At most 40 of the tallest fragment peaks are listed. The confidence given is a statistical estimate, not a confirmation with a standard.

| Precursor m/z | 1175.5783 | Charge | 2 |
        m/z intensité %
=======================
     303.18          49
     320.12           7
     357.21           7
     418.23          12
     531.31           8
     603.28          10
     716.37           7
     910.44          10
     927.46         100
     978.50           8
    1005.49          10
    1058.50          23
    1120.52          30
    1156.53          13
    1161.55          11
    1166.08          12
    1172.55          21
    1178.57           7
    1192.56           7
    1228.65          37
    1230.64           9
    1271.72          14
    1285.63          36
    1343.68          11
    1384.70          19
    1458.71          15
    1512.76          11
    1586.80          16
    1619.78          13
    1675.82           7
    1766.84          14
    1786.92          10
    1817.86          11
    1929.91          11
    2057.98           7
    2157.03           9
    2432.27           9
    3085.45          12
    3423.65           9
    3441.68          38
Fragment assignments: no ion series assigned
Ranking: none found
Measured neutral mass: 2349.142 Da

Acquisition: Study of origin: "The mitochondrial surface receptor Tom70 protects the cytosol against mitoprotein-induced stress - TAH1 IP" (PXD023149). Organism of origin: Saccharomyces cerevisiae. Sample details: material: cell lysate; extract: GFP-Trap immunoprecipitate. The protease here was trypsin. The instrument in this experiment was Q Exactive HF. Multiply charged fragments may be listed at their singly charged m/z, since the data were charge-deconvoluted.